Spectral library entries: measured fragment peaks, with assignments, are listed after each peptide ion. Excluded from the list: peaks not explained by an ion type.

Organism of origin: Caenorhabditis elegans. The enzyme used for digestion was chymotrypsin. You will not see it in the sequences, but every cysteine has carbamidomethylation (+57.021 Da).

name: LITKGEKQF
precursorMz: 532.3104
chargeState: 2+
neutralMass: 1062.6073
mz: [199.181, 837.448, 120.081, 166.086, 227.176, 608.305, 276.135, 736.402]
intensity: [999, 540, 279, 243, 216, 188, 155, 151]
label: ["a2+", "y7+", "immonium F", "y1+", "b2+", "y5+", "y2-H2O+", "y6+"]
Posterior probability: 99%

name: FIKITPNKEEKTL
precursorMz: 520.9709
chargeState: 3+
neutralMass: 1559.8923
mz: [233.165, 958.522, 1059.570, 1300.750, 726.380, 233.150, 940.511, 215.139, 242.187, 343.235, 603.387, 502.340, 261.160, 598.285, 340.198, 1041.556, 132.102, 747.425, 861.468, 361.245, 619.331, 212.103]
intensity: [999, 474, 254, 237, 233, 217, 179, 149, 148, 148, 133, 128, 122, 119, 105, 102, 95, 90, 83, 80, 74, 74]
label: ["a2+", "y8+", "y9+", "y11+", "PNKEEK internal", "y2+", "y8-H2O+", "y2-H2O+", "IK internal", "y3-H2O+", "b5+", "b4+", "b2+", "PNKEE internal", "PNK internal", "y9-H2O+", "y1+", "y6+", "y7+", "y3+", "y5+", "PN internal"]
Posterior probability: 99%

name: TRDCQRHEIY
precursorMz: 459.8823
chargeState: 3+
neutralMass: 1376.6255
mz: [1083.478, 954.434, 1055.482, 817.375, 926.440, 136.076, 1168.567, 182.081, 1066.452, 937.409, 373.183, 800.348, 1196.562, 241.130, 661.273, 267.110, 258.157, 468.715]
intensity: [999, 901, 806, 732, 580, 249, 244, 224, 197, 195, 107, 107, 68, 59, 50, 36, 36, 34]
label: ["b8+", "b7+", "a8+", "b6+", "a7+", "immonium Y", "a9+", "y1+", "b8-NH3+", "b7-NH3+", "b3+", "b6-NH3+", "b9+", "b2-NH3+", "b5+", "b4++", "b2+", "b7-H2O++"]
Posterior probability: 99%

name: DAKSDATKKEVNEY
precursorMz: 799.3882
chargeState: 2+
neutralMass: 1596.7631
mz: [1283.614, 293.113, 402.199, 1411.706, 244.093, 1416.698, 1081.553, 1173.611, 1074.543, 1287.655, 1196.579, 517.226, 1482.748, 587.310, 159.076, 1056.532, 817.407, 375.151, 216.098, 297.156, 909.470, 689.313, 1010.515, 384.188, 200.139, 945.501, 315.166, 230.150, 1145.616, 226.082]
intensity: [999, 619, 614, 580, 546, 537, 458, 455, 455, 452, 416, 410, 347, 345, 342, 331, 327, 324, 320, 295, 294, 276, 271, 264, 261, 251, 242, 239, 211, 202]
label: ["y11+", "y2-H2O+", "b4+", "y12+", "NE internal", "b13+", "y9+", "b11+", "b10+", "b12+", "y10+", "b5+", "y13+", "b11++", "a2+", "b10-H2O+", "b8+", "SDAT internal", "NE-CO internal", "b3-H2O+", "y7+", "b7+", "y8+", "b4-H2O+", "AK internal", "b9+", "b3+", "TK internal", "a11+", "NE-H2O internal"]
Posterior probability: 99%